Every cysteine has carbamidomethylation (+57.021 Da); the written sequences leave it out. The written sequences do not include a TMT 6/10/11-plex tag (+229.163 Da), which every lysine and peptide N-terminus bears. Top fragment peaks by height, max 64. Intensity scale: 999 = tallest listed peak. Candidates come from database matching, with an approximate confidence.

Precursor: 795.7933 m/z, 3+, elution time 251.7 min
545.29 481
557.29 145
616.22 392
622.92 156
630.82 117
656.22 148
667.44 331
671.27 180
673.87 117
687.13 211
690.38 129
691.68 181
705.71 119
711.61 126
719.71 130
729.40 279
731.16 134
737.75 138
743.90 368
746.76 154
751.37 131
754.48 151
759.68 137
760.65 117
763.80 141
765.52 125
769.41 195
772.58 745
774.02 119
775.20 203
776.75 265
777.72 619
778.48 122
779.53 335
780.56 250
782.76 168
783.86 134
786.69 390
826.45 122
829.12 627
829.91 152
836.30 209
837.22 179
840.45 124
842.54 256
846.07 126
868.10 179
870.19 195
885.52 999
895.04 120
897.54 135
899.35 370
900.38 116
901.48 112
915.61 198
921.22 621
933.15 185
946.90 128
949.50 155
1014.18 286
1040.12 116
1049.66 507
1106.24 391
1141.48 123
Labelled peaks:
885.52	b15(2+)
772.58	b13(2+)
829.12	b14(2+)
921.22	b16(2+)
1049.66	b19(2+)
545.29	y5
616.22	y6
1106.24	b20(2+)
899.35	y9
743.90	b12(2+)
1014.18	b18(2+)
729.40	y7
842.54	y8
622.92	b10(2+)
557.29	b3
897.54	b7
900.38	y9 iso1
Sequences that fit:
  VNNLGGLSFLELGIIADAAIR	90%
Calculated monoisotopic mass: 2384.3630 Da; Precursor mass error: -2.1 ppm; Bonds covered: 11 of 20; Protein match: Triokinase/FMN cyclase (Tkfc, Q4KLZ6); Precursor neutral mass: 2384.358 Da; Peptide ends: one end was not made by the enzyme

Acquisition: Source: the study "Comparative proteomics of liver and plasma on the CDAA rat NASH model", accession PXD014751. Sample from Rattus norvegicus. Experimental condition: strain: Han Wistar (RjHan:WI); time: 12 weeks on diet; diet: CDAA and CSAA animals mixed in one TMT plex. Proteins were digested with trypsin. How were the spectra acquired? On Orbitrap Fusion Lumos, using CID. Fragment tolerance: 0.5 m/z.